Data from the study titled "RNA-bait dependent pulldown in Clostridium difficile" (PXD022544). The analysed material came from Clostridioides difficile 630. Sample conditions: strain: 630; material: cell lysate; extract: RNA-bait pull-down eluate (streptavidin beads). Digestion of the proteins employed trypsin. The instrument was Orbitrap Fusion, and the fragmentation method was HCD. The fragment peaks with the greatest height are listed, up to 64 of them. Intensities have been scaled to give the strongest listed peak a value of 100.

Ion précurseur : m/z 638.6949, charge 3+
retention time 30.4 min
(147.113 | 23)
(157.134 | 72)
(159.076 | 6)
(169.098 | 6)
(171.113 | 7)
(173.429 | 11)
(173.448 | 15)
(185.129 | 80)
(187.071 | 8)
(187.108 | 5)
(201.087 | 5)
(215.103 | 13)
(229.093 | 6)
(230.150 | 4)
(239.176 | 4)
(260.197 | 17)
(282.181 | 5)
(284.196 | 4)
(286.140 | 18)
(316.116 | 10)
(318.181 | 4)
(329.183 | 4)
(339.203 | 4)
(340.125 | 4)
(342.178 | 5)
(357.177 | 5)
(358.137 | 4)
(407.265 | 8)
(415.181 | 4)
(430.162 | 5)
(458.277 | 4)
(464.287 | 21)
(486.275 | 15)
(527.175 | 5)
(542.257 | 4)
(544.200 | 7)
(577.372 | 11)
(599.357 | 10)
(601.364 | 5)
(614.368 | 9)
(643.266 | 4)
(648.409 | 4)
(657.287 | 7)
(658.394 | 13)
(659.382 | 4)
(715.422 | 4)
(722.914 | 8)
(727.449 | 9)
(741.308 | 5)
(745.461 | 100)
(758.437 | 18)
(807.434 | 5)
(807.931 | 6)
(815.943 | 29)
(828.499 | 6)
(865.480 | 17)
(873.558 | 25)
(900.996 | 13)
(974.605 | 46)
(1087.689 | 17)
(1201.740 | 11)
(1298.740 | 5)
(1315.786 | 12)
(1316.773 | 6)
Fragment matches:
| m/z | ion |
|---|---|
| 147.113 | y1 +K |
| 260.197 | y2 +I |
| 407.265 | y3 +F |
| 464.287 | y4 +G |
| 577.372 | y5 +L |
| 648.409 | y6 +A |
| 745.461 | y7 +P |
| 873.558 | y8 +K |
| 974.605 | y9 +T |
| 1087.689 | y10 +L |
| 1201.740 | y11 +N |
| 601.364 | y11(2+) |
| 1315.786 | y12 +N |
| 658.394 | y12(2+) |
| 722.914 | y13(2+) +E |
| 758.437 | y14(2+) +A |
| 815.943 | y15(2+) +D |
| 865.480 | y16(2+) +V |
| 900.996 | y17(2+) +A |
| 185.129 | b2 +IA |
| 284.196 | b3 +V |
| 1298.740 | y12-17 |
| 807.434 | y15-17(2+) |
| 157.134 | a2 |
| 159.076 | internal-DA-28 |
| 169.098 | internal-PA |
| 171.113 | internal-AV |
| 187.071 | internal-DA |
| 187.108 | internal-VD-28 |
| 201.087 | internal-AE |
| 215.103 | internal-VD |
| 229.093 | internal-NN |
| 230.150 | internal-TK |
| 282.181 | internal-PAL |
| 286.140 | internal-AVD |
| 316.116 | internal-DAE |
| 318.181 | internal-LGF |
| 329.183 | internal-NLT |
| 339.203 | internal-PALG |
| 340.125 | internal-ENN-18 |
| 342.178 | internal-NNL |
| 357.177 | internal-AVDA |
| 358.137 | internal-ENN |
| 415.181 | internal-VDAE |
| 486.275 | internal-PALGF |
| 599.357 | internal-PALGFI |
| 807.931 | y15-17(2+) isotope |
Assignment: IAVDAENNLTKPALGFIK, probability 99%
Molecular formula: C87H144N22O26
Explained intensity: 87%
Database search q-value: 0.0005
Protein match: Glycine--tRNA ligase beta subunit (glyS, Q182B8)
Protein positions: 78-95
Observed mass: 1913.063 Da